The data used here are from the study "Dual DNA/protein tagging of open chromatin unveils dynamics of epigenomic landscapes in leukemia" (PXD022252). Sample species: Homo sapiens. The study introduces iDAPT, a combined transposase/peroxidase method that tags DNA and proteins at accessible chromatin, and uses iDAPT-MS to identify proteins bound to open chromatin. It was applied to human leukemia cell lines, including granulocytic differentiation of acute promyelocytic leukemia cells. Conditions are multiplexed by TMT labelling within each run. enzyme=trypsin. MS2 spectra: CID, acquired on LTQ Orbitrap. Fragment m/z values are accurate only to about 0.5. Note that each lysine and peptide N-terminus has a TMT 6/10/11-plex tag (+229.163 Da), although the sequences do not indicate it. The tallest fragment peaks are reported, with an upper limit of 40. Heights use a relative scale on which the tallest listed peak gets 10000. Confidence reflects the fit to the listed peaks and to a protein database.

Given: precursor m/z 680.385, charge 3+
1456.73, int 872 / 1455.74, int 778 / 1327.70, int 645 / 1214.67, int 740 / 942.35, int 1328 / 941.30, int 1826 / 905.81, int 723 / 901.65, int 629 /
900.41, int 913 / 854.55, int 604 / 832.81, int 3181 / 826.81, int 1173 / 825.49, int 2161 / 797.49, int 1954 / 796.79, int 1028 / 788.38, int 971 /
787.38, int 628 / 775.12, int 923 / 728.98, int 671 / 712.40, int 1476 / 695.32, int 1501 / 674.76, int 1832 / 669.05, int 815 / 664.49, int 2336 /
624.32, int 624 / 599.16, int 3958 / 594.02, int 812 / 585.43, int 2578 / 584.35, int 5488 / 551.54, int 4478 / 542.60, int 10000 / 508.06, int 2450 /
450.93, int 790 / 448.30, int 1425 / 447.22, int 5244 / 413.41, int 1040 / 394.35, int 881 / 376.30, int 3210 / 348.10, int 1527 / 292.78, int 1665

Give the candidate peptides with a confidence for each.
  HQEYLNSILQHAK, high, 99%

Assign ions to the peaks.
| m/z | ion |
|---|---|
| 376.30 | y1 |
| 447.22 | y2 |
| 584.35 | y3 |
| 292.78 | y3++ |
| 712.40 | y4 |
| 825.49 | y5 |
| 413.41 | y5++ |
| 624.32 | b3 |
| 787.38 | b4 |
| 394.35 | b4++ |
| 900.41 | b5 |
| 450.93 | b5++ |
| 508.06 | b6++ |
| 551.54 | b7++ |
| 1214.67 | b8 |
| 1327.70 | b9 |
| 664.49 | b9++ |
| 1455.74 | b10 |
| 796.79 | b11++ |
| 832.81 | b12++ |
| 695.32 | y4-NH3 |
| 542.60 | b7-H2O++ or b7-NH3++ |
| 788.38 | b11-NH3++ or b11-H2O++ |
| 674.76 | prec-H2O+++ |
| 448.30 | y2 isotope |
| 585.43 | y3 isotope |
| 1456.73 | b10 isotope |

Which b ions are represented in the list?
b3, b4, b5, b6, b7, b8, b9, b10, b11 and b12.

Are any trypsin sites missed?
No site was missed.